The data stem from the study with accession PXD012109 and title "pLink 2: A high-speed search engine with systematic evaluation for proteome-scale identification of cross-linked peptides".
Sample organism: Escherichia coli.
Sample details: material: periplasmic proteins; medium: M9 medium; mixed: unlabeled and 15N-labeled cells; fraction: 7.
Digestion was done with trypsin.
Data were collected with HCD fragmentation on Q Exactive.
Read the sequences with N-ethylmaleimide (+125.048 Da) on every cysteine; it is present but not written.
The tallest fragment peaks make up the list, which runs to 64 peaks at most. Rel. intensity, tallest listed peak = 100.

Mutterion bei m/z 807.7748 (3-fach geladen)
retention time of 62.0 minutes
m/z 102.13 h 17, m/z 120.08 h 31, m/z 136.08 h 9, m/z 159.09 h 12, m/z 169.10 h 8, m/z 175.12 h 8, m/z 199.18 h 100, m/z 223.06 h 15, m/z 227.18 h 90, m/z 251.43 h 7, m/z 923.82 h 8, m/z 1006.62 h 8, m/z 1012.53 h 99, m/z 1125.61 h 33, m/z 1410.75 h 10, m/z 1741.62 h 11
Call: LLLPASSNSQWVLPFQHSLQR (0.90)
Molecular formula: C111H173N31O30; Precursor error: +2.5 ppm; Intensity explained: 84%; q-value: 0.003; Organism: Escherichia coli; Stretches of unproven order: L3-Q10, W11-V12, P14-Q20
Peak annotations:
m/z 102.13 h 17 label unassigned, m/z 120.08 h 31 label imm F, m/z 136.08 h 9 label unassigned, m/z 159.09 h 12 label imm W, m/z 169.10 h 8 label int. PA, m/z 175.12 h 8 label y(1), m/z 199.18 h 100 label a(2), m/z 223.06 h 15 label unassigned, m/z 227.18 h 90 label b(2), m/z 251.43 h 7 label unassigned, m/z 923.82 h 8 label unassigned, m/z 1006.62 h 8 label unassigned, m/z 1012.53 h 99 label y(8), m/z 1125.61 h 33 label y(9), m/z 1410.75 h 10 label y(11), m/z 1741.62 h 11 label unassigned